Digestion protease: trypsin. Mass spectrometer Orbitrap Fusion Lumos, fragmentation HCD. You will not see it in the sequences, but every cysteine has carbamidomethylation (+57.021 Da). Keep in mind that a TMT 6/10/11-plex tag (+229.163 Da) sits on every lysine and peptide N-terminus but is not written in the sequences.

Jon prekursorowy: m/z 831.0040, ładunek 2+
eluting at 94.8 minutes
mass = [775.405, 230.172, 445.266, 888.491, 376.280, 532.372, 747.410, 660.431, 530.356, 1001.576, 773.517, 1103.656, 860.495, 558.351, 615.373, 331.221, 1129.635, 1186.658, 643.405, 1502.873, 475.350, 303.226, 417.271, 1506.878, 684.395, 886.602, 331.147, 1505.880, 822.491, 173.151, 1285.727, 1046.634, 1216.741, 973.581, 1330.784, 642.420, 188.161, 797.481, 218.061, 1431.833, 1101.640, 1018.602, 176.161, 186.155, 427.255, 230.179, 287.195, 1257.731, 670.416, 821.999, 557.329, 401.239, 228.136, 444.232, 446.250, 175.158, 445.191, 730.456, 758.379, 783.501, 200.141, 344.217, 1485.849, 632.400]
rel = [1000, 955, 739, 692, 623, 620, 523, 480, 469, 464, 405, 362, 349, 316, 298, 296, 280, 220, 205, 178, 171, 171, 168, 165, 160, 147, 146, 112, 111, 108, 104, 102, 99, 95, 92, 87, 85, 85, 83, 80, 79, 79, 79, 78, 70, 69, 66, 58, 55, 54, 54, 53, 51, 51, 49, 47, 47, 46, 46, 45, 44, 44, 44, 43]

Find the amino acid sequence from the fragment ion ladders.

The precursor is at m/z 831.0040, its charge is 2+, and its neutral mass is 1659.993 Da.

Beginning at water plus a proton (19.018), read the y ions from the C-terminus:
y1 376.280: +357.262 = K(+229.16)
y2 475.350: +99.070 = V
y3 532.372: +57.022 = G
y4 660.431: +128.059 = Q
y5 773.517: +113.086 = L/I
y6 886.602: +113.085 = L/I
y7 1046.634: +160.032 = C(+57.02)
y8 1103.656: +57.022 = G
y9 1216.741: +113.085 = L/I
y10 1330.784: +114.043 = N
Difference between MH+ and the last y ion: 330.22 = T with the terminal +229.16

b series, N-terminal residue first, counted from a proton (1.007):
b1 331.221: +330.214 = T with the terminal +229.16
b2 445.266: +114.045 = N
b3 558.351: +113.085 = L/I
b4 615.373: +57.022 = G
b5 775.405: +160.032 = C(+57.02)
b6 888.491: +113.086 = L/I
b7 1001.576: +113.085 = L/I
b8 1129.635: +128.059 = Q
b9 1186.658: +57.023 = G
b10 1285.727: +99.069 = V
From the end of the b ladder to the whole peptide (MH+, less water): 357.26 = K(+229.16)

The matched peptide reads TNIGCIIQGVK and has a calculated mass of 1659.975 Da. The masses do not tell L from I, so that choice is not read from the ladders.

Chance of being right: 0.99
Ions assigned: y1 at 376.28 | y2 at 475.35 | y3 at 532.37 | y4 at 660.43 | y5 at 773.52 | y6 at 886.60 | y7 at 1046.63 | y8 at 1103.66 | y9 at 1216.74 | y10 at 1330.78 | b1 at 331.22 | b2 at 445.27 | b3 at 558.35 | b4 at 615.37 | b5 at 775.41 | b6 at 888.49 | b7 at 1001.58 | b8 at 1129.64 | b9 at 1186.66 | b10 at 1285.73 | y4-18 at 642.42 | y4-17 at 643.41 | b2-18 at 427.26 | b5-17 at 758.38 | a1 at 303.23 | a2 at 417.27 | a3 at 530.36 | a5 at 747.41 | a6 at 860.50 | a7 at 973.58 | a8 at 1101.64 | a10 at 1257.73 | precursor-18^2 at 822.00 | precursor-17^2 at 822.49 | int(NI-28) at 200.14 | int(GC) at 218.06 | int(NI) at 228.14 | int(IGC) at 331.15 | int(IGCI) at 444.23 | int(NIGC) at 445.19 | intact tag at 230.17